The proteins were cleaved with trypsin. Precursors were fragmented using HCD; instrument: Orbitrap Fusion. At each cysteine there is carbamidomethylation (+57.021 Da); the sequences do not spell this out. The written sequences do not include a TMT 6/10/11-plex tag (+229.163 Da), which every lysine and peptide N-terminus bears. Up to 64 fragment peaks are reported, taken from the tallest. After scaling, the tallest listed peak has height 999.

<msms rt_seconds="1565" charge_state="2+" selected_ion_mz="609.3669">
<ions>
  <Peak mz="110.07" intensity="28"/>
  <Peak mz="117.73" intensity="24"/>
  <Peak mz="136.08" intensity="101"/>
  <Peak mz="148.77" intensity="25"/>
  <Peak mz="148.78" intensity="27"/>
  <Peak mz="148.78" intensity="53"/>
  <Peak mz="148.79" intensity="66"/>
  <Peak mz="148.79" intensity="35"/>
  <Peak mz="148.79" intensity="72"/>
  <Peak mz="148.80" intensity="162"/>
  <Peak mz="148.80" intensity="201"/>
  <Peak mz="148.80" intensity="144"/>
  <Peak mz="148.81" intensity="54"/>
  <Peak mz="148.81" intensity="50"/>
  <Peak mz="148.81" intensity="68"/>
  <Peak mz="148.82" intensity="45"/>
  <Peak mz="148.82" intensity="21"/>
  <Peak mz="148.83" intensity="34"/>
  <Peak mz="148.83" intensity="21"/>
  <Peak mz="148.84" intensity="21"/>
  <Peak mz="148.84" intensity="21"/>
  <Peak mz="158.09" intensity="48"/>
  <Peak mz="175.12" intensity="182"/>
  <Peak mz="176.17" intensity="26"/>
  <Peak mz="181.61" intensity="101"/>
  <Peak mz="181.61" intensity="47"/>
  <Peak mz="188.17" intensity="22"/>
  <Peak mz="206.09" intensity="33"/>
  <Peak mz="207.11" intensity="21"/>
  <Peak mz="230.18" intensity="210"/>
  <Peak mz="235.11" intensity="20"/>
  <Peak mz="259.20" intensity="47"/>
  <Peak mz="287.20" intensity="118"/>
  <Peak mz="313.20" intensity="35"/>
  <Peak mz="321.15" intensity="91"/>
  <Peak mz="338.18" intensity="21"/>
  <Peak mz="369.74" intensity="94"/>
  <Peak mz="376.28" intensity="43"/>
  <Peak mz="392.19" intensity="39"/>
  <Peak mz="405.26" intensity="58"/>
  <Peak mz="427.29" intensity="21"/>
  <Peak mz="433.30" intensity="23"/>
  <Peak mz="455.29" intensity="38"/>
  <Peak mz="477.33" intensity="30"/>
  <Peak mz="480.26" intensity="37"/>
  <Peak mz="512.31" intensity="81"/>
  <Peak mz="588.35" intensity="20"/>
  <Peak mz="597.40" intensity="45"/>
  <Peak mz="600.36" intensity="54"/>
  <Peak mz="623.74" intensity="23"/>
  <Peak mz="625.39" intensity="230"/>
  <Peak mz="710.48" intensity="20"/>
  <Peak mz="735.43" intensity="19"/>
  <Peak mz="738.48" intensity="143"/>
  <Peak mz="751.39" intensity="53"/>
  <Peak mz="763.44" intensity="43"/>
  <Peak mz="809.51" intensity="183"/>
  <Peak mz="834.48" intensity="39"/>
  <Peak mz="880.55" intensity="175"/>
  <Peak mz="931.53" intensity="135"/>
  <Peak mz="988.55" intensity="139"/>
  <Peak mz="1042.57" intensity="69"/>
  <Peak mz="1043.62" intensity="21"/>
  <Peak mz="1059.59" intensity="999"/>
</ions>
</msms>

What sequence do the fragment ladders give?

The precursor has m/z 609.3669 and charge 2+, which gives a neutral mass of 1216.719 Da.

Beginning at water plus a proton (19.018), read the y ions from the C-terminus:
y1 175.12: +156.10 = R
y2 338.18: +163.06 = Y
y4 480.26: +142.08 = possibly A + A
y? 763.44: +283.18 = an unread stretch
y? 834.48: +71.04 = A
y? 931.53: +97.05 = P
Gap between the last y ion and the whole peptide (MH+): 286.20 = G with the terminal +229.16

The b series is read from the N-terminus and starts from a proton (1.007):
b1 287.20: +286.19 = G with the terminal +229.16
b3 455.29: +168.09 = a gap that fits A + P (order open)
b4 512.31: +57.02 = G
b5 625.39: +113.08 = L/I
b6 738.48: +113.09 = L/I
b7 809.51: +71.03 = A
b8 880.55: +71.04 = A
b9 1043.62: +163.07 = Y
Between the last b ion and the whole peptide (MH+ - H2O): 156.10 = R

Matched peptide: GPAGLLAAYR. Calculated mass: 1216.713 Da. The mass differences alone cannot distinguish L from I.

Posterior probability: 99%
Fragment assignments: 136.08: Imm-Y | 158.09: y1-NH3 | 175.12: y1 | 259.20: a1 | 287.20: b1 | 321.15: y2-NH3 | 338.18: y2 | 392.19: y3-NH3 | 427.29: a3 | 455.29: b3 | 480.26: y4 | 512.31: b4 | 597.40: a5 | 600.36: parent-H2O^2 | 625.39: b5 | 710.48: a6 | 738.48: b6 | 763.44: y7 | 809.51: b7 | 834.48: y8 | 880.55: b8 | 931.53: y9 | 1043.62: b9